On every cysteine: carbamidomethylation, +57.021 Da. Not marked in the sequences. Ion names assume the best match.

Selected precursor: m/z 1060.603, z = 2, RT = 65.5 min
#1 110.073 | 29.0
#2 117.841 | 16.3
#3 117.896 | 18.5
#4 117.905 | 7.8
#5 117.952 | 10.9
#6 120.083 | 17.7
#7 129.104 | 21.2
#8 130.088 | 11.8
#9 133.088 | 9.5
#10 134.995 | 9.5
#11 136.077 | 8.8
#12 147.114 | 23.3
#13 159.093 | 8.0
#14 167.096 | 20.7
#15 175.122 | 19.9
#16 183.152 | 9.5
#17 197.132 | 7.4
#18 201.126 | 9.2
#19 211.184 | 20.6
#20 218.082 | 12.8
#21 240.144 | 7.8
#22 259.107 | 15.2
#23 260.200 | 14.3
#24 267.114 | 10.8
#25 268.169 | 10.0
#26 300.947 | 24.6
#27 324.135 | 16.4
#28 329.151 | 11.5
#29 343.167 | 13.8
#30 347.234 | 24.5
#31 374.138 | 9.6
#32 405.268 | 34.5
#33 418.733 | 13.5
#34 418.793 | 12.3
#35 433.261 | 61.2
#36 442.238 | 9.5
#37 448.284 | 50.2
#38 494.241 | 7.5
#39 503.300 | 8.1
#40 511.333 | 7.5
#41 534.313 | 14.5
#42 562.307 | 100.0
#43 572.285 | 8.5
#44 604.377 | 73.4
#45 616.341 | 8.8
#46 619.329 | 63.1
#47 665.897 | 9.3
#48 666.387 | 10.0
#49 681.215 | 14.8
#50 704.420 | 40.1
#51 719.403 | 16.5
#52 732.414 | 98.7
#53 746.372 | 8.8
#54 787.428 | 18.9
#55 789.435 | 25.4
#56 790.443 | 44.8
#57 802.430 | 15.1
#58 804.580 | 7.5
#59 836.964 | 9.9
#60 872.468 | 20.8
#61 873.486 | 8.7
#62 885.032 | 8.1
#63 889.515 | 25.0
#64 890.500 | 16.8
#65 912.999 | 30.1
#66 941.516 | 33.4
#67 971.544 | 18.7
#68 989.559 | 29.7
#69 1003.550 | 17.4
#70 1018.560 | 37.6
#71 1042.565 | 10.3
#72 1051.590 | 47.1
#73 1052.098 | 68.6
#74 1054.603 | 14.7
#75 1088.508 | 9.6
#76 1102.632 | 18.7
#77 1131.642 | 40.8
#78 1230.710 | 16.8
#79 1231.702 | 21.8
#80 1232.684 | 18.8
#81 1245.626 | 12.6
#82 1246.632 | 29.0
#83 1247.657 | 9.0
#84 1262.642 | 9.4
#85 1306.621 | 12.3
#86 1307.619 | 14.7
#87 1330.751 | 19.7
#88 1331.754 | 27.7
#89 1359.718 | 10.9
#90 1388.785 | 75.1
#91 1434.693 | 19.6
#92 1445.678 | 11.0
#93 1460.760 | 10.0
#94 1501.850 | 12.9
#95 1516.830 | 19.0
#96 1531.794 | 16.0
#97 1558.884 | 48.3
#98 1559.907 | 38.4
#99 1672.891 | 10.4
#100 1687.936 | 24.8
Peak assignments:
- immonium H, 110.07
- y1-H2O, 129.10
- y1-NH3, 130.09
- y1, 147.11
- int. TV, 201.13
- a2, 211.18
- y2, 260.20
- int. HE, 267.11
- int. GHE, 324.14
- int. VADG, 343.17
- y3, 347.23
- a4, 405.27
- b4, 433.26
- y4, 448.28
- a5, 534.31
- b5, 562.31
- y6, 604.38
- b12^2+, 616.34
- b6, 619.33
- y13^2+, 666.39
- a7, 704.42
- y7, 719.40
- b7, 732.41
- b16^2+, 787.43
- b8, 789.44
- y8, 790.44
- b17^2+, 836.96
- b9-H2O, 872.47
- y9, 889.52
- b9, 890.50
- y18^2+, 913.00
- y19^2+, 941.52
- b10-H2O, 971.54
- b10, 989.56
- y10, 1018.56
- precursor-H2O^2+, 1051.59
- precursor-NH3^2+, 1052.10
- b11, 1102.63
- y11, 1131.64
- y12, 1230.71
- b12, 1231.70
- b13, 1330.75
- y13, 1331.75
- y14, 1388.79
- y15, 1501.85
- b15, 1516.83
- y16, 1558.88
- b17, 1672.89
- y17, 1687.94
Plausible peptides:
  [Delta:H(2)C(2)]-VLGHEGIGTVIEVADGVTSLK [likely, 80%]
Measured neutral mass: 2119.191 Da

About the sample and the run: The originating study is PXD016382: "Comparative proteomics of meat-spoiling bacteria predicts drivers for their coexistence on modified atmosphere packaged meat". Experimental condition: material: bacterial cells; medium: meat simulation medium; time: exponential growth phase. Proteolytic enzyme: trypsin. Acquisition details: instrument Q Exactive HF-X, fragmentation HCD.